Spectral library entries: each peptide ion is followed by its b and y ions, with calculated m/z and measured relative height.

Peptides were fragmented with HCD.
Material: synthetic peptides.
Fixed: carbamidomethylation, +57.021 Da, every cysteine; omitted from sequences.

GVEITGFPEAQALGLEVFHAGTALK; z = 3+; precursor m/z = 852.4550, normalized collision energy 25
147.113; I=1 y1
157.097; I=23 b2
260.197; I=1 y2
286.140; I=49 b3
331.234; I=1 y3
399.224; I=13 b4
422.737; I=1 y8++
432.282; I=1 y4
472.272; I=6 y9++
489.303; I=2 y5
500.271; I=18 b5
536.793; I=1 y10++
557.293; I=5 b6
560.340; I=2 y6
621.846; I=1 y12++
678.388; I=1 y13++
697.399; I=3 y7
704.361; I=14 b7
713.906; I=1 y14++
777.936; I=1 y15++
813.454; I=3 y16++
844.468; I=3 y8
877.975; I=2 y17++
926.502; I=100 y18++
943.536; I=3 y9
1000.036; I=17 y19++
1028.547; I=46 y20++
1072.579; I=3 y10
1079.071; I=50 y21++
1135.613; I=11 y22++
1185.663; I=2 y11
1200.134; I=4 y23++
1242.684; I=6 y12
1313.674; I=1 b13
1355.768; I=3 y13
1426.805; I=2 y14
1554.864; I=1 y15
1625.901; I=1 y16

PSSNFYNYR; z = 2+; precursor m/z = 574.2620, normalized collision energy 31
175.119; I=30 y1
185.092; I=56 b2
272.124; I=11 b3
338.182; I=10 y2
386.167; I=11 b4
452.225; I=27 y3
533.235; I=9 b5
615.289; I=61 y4
762.357; I=38 y5
876.400; I=25 y6
963.432; I=80 y7
1050.464; I=100 y8

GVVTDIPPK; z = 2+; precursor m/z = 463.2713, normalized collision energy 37
147.113; I=6 y1
157.097; I=15 b2
244.166; I=26 y2
256.166; I=2 b3
341.218; I=100 y3
357.213; I=1 b4
454.302; I=11 y4
569.329; I=3 y5
670.377; I=9 y6
769.445; I=4 y7
779.430; I=1 b8

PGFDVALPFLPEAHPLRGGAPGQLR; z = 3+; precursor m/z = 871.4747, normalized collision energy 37
155.081; I=19 b2
175.119; I=21 y1
302.150; I=17 b3
417.177; I=63 b4
516.245; I=10 b5
561.331; I=5 y11++
570.336; I=4 y5
587.282; I=10 b6
629.860; I=4 y12++
665.379; I=17 y13++
700.366; I=2 b7
755.416; I=7 y8
778.426; I=23 y15++
834.968; I=4 y16++
908.502; I=6 y17++
957.029; I=100 y18++
958.015; I=43 b18++
1013.571; I=24 y19++
1049.089; I=25 y20++
1098.624; I=5 y21++
1121.654; I=3 y11
1156.137; I=5 y22++

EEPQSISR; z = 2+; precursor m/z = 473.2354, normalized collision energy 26
175.119; I=1 y1
259.092; I=7 b2
262.151; I=7 y2
295.666; I=1 y5++
344.193; I=100 y6++
375.235; I=3 y3
462.267; I=17 y4
590.326; I=6 y5
687.378; I=31 y6
771.352; I=1 b7
816.421; I=1 y7

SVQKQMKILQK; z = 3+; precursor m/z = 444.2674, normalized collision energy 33
147.113; I=100 y1
187.108; I=42 b2
275.171; I=48 y2
315.166; I=8 b3
315.221; I=6 y5++
388.255; I=42 y3
443.261; I=9 b4
472.273; I=15 b8++
501.340; I=35 y4
508.818; I=29 y8++
528.815; I=6 b9++
571.320; I=14 b5
572.847; I=22 y9++
629.434; I=22 y5
702.360; I=10 b6
760.475; I=27 y6
888.534; I=23 y7
1016.628; I=7 y8

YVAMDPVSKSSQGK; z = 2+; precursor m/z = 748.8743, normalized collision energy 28
204.134; I=10 y2
263.139; I=66 b2
334.176; I=48 b3
459.256; I=24 y9++
506.257; I=9 y5
516.770; I=7 y10++
580.244; I=26 b5
582.290; I=13 y11++
617.808; I=78 y12++
667.343; I=18 y13++
721.384; I=19 y7
917.505; I=100 y9
1032.532; I=41 y10
1163.573; I=22 y11
1234.610; I=41 y12